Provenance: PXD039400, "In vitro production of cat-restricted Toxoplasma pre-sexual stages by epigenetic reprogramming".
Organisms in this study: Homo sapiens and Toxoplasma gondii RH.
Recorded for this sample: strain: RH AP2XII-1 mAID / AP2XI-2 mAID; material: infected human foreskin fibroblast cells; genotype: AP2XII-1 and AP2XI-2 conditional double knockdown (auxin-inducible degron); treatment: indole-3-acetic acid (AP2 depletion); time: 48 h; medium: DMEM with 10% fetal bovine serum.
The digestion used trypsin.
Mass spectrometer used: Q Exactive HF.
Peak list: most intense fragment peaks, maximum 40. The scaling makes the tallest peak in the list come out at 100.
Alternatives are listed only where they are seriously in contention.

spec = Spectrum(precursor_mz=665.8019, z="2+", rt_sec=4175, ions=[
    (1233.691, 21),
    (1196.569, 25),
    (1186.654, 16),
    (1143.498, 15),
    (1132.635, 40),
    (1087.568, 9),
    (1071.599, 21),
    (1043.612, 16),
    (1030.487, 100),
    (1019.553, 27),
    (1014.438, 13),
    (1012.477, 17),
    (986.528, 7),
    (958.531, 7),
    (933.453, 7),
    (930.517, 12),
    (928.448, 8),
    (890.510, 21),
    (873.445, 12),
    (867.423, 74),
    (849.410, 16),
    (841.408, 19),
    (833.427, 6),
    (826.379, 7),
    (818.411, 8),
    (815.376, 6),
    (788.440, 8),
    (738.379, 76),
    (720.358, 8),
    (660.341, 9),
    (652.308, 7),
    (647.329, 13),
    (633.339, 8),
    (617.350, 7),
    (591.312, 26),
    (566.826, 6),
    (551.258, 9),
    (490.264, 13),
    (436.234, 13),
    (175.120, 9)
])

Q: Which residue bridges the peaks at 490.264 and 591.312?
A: The separation is 101.048, consistent with threonine (T) at residue mass 101.048.

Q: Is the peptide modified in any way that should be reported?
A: Modifications to report: none.

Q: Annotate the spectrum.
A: 175.120 = y1+, 490.264 = y4+, 591.312 = y5+, 738.379 = y6+, 849.410 = y7-H2O+, 867.423 = y7+, 1012.477 = y8-H2O+, 1030.487 = y8+

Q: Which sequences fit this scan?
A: GGGEYEFTSIDR [99%]

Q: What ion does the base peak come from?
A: You are looking at y8+ at m/z 1030.487, which corresponds to the last 8 residues (YEFTSIDR), charge 1+.

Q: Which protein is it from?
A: FACT complex subunit SSRP1 (BN1205_073240, B6KBU5, Toxoplasma gondii), residues 425 to 436.